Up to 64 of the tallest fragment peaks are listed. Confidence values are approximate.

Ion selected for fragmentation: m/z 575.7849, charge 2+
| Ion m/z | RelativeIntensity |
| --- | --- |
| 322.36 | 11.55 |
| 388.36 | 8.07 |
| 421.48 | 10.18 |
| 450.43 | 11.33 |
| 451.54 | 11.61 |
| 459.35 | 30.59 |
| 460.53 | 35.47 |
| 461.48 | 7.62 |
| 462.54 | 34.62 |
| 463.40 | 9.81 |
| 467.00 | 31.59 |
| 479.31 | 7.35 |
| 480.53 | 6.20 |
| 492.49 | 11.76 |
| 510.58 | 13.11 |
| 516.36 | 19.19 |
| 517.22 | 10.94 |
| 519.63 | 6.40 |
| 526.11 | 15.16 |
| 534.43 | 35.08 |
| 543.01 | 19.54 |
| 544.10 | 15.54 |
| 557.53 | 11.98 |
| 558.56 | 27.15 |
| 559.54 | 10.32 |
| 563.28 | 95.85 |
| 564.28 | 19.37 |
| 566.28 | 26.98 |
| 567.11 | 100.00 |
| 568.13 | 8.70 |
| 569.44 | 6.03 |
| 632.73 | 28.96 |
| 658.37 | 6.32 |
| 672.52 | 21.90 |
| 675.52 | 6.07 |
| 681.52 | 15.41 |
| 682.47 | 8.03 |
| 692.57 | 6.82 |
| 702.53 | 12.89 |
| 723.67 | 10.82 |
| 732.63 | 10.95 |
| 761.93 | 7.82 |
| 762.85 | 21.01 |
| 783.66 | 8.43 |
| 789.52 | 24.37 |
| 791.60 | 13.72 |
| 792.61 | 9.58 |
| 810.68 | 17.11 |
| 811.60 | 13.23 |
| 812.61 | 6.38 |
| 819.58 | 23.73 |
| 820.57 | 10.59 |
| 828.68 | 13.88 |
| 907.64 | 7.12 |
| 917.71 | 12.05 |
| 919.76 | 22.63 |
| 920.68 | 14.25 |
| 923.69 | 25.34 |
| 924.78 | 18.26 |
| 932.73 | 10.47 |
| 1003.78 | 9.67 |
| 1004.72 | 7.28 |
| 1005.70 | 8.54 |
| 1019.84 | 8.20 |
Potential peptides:
1. MSIM(+15.99)NVAGSPK (very high)
Mass error: +2.6 ppm
Share of listed intensity explained: 27%
Cleavages seen: 8 of 10
From protein: Alpha-1,4 glucan phosphorylase (PHS1, D8SZZ5)
Protein positions: 824-834
Taxon: Selaginella moellendorffii
Neutral mass: 1149.555 Da
Fragment matches:
y4: 388.36
y5: 459.35
y6: 558.56
y7: 672.52
y8: 819.58
y9: 932.73
y9 2+: 467.00
y10 2+: 510.58
b4: 479.31
b6: 692.57
b9: 907.64
b6-NH3: 675.52
precursor-H2O 2+: 567.11
y6 isotope: 559.54

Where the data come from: The analysed material came from Selaginella moellendorffii. Sample conditions: run type: fraction series; material: green tissue; extract: native protein extract, size exclusion chromatography; fraction: SEC fraction 20. The digestion used trypsin. The instrument used was Orbitrap Fusion Lumos. Fragments were measured at unit resolution, so match them within 0.5 m/z.